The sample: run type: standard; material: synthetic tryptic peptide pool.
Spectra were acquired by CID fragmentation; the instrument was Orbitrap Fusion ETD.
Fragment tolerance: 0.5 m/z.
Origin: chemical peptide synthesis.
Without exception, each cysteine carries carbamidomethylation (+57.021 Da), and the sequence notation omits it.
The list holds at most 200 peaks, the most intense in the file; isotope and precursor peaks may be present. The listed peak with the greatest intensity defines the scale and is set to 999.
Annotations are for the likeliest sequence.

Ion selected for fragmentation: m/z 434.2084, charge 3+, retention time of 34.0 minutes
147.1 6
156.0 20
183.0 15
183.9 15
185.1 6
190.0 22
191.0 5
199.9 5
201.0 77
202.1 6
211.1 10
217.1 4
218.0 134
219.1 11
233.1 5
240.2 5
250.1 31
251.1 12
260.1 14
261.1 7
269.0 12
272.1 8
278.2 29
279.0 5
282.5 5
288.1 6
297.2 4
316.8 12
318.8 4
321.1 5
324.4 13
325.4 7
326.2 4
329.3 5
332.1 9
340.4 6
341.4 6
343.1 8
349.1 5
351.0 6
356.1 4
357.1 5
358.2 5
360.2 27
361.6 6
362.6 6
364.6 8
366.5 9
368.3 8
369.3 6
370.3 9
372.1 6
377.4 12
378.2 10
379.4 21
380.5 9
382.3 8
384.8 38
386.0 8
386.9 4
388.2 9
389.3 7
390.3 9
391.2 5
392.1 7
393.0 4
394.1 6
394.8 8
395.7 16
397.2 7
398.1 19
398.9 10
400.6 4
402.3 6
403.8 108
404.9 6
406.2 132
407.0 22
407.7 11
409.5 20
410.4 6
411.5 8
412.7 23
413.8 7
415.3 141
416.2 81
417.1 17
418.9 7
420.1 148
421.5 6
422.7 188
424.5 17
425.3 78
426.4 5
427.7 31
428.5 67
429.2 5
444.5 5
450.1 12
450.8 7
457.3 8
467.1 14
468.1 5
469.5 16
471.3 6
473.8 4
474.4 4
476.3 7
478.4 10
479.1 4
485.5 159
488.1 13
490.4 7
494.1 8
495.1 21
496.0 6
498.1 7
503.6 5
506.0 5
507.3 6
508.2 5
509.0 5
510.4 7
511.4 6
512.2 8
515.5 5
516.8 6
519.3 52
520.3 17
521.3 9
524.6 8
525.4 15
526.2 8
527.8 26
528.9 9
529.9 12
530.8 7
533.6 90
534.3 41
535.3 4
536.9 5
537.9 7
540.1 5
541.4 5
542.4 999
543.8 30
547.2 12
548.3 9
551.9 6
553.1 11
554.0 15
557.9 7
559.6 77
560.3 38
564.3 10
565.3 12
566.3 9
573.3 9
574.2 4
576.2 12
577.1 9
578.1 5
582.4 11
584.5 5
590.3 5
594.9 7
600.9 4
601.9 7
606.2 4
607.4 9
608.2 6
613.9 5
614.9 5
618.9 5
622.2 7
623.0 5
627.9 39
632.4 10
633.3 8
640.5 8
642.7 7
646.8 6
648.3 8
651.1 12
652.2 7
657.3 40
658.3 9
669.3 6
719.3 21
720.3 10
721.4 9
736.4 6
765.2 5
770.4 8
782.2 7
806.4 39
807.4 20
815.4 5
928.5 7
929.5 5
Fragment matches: 190.0 (a2) | 218.0 (b2) | 360.2 (y6++) | 403.8 (y7++) | 406.2 (y3) | 407.0 (y3 M+1) | 415.3 (y10+++) | 428.5 (precursor-H2O+++) | 485.5 (y8++) | 495.1 (b4) | 496.0 (b4 M+1) | 519.3 (y4) | 520.3 (y4 M+1) | 533.6 (y9-H2O++ or y9-NH3++) | 542.4 (y9++) | 719.3 (y6) | 720.3 (y6 M+1) | 806.4 (y7) | 807.4 (y7 M+1)
Best hit: GCNYSSLLHIH (confidence 0.99)
Elemental formula: C56H85N17O17S
Error: +0.3 ppm
Matched intensity: 48%
Bond coverage: 7 of 10
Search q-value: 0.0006
Order not fixed by the main ion series: S6-L7, H9-H11